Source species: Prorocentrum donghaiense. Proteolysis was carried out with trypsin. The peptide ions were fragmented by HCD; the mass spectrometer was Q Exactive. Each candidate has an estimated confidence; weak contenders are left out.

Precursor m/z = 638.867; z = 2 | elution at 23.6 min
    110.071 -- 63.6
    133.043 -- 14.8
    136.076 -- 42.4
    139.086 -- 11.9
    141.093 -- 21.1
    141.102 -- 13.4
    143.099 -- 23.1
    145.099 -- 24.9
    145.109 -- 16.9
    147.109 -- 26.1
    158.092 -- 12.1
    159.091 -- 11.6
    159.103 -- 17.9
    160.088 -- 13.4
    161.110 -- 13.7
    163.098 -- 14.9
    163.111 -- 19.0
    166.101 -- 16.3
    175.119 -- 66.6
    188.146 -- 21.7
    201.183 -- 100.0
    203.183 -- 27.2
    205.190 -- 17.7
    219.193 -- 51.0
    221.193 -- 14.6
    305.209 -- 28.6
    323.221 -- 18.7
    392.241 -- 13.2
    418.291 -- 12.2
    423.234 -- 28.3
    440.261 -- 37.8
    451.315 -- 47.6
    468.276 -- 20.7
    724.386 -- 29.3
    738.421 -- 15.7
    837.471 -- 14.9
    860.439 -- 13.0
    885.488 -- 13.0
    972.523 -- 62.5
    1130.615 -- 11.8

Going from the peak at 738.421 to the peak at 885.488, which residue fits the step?
That is a gap of 147.067, so it matches phenylalanine (F) (residue mass 147.068).

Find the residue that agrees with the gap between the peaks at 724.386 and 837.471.
Between the peaks lies a gap of 113.085, matching leucine or isoleucine (L/I), for which the residue mass is 113.084.

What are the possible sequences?
[iTRAQ8plex]-SFANLPPAR
How sure: near certain, 99%
Close rivals: none found

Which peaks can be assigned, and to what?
{"175.119": "y1", "440.261": "y4", "738.421": "y7", "885.488": "y8", "392.241": "b1", "724.386": "b4", "837.471": "b5", "158.092": "y1-NH3", "423.234": "y4-NH3", "305.209": "whole tag"}

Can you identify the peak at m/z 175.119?
Peak m/z 175.119 -> y1: the last residue (R), charge 1+.

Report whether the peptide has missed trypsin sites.
None present.